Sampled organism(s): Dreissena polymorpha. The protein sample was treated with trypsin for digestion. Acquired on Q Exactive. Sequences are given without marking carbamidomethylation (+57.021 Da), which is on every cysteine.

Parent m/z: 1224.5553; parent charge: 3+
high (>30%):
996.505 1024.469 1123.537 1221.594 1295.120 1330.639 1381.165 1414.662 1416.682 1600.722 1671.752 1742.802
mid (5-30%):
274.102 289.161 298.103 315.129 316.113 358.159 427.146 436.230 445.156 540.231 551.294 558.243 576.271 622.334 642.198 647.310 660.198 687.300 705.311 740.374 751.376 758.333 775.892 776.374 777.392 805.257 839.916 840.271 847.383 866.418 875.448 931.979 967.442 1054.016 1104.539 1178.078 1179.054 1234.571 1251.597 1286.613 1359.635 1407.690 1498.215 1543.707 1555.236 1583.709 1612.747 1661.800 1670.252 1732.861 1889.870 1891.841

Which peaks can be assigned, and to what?
internal SAD 274.102, b4-H2O 315.129, internal DEI 358.159, y5 551.294, y13(2+) 740.374, y14(2+) 775.892, y7 777.392, y15(2+) 839.916, y16(2+) 875.448, y17(2+) 931.979, y18(2+) 996.505, y19(2+) 1054.016, y20(2+) 1104.539, y21(2+) 1178.078, y22(2+) 1221.594, y23-NH3(2+) 1286.613, y23(2+) 1295.120, y24(2+) 1330.639, y25(2+) 1381.165, y26-H2O(2+) 1407.690, y26(2+) 1416.682, y27(2+) 1498.215, y28(2+) 1555.236, y29(2+) 1612.747, y15-NH3 1661.800, y30(2+) 1670.252, y16-NH3 1732.861

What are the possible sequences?
SSSADDNYATAFSFTDEIAQATCTAIRPEGGYVR
Match confidence: 0.99
Probable co-eluting peptide: EADELFAAGEYQVGTDESVFNR (2+, m/z 1224.05): y2 289.161, b3 316.113, y3 436.230, b4 445.156, b5 558.243, y5 622.334, b6 705.311, y6 751.376, b8 847.383, y8 967.442, y9 1024.469, y10 1123.537, y11 1251.597, y12 1414.662, y13 1543.707, y14 1600.722, y15 1671.752, y16 1742.802, y17 1889.870